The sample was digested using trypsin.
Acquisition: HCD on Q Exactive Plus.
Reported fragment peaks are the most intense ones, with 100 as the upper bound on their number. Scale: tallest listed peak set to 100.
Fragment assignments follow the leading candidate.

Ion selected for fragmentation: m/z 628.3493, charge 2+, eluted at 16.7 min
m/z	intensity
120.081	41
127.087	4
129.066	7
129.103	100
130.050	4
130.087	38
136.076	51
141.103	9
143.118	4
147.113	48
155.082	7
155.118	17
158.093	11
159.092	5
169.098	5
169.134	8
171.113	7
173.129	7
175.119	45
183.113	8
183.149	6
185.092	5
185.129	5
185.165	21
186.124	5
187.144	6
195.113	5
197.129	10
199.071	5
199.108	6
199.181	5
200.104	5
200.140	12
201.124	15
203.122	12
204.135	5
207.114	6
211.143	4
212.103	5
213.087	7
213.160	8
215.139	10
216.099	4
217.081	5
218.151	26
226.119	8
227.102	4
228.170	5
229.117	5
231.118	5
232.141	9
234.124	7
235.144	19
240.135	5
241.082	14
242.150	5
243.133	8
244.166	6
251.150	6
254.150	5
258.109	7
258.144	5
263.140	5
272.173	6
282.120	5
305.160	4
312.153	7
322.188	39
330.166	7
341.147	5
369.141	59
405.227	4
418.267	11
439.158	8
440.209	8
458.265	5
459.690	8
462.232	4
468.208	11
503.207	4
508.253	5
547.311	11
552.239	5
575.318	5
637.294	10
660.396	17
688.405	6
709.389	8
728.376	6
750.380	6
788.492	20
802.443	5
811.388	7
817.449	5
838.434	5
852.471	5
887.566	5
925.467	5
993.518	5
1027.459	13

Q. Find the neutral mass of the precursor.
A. 1254.684 Da, the result of (m/z minus 1.00728) times 2.

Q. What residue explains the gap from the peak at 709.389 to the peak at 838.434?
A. A difference of 129.045 is observed; it matches glutamate (E), residue mass 129.043.

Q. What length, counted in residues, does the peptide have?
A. 11 amino acid residues.

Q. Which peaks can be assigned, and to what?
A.
| m/z | ion |
|---|---|
| 147.113 | y1 +K |
| 218.151 | y2 +A |
| 418.267 | y4 +SL |
| 547.311 | y5 +E |
| 660.396 | y6 +I |
| 788.492 | y7 +K |
| 887.566 | y8 +V |
| 241.082 | b2 +(-17.03)-QE |
| 369.141 | b3 +Q |
| 468.208 | b4 +V |
| 709.389 | b6 +KI |
| 838.434 | b7 +E |
| 925.467 | b8 +S |
| 129.103 | y1-H2O |
| 130.087 | y1-NH3 |
| 200.140 | y2-H2O |
| 201.124 | y2-NH3 |
| 322.188 | y6-NH3 2+ |
| 213.087 | a2 |
| 341.147 | a3 |
| 330.166 | int IES |
| 458.265 | int KIES |

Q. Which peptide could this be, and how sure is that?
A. (-17.03)-QEQVKIESLAK, 99%

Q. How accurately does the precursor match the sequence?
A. Expected m/z 628.3483; deviation +1.7 ppm.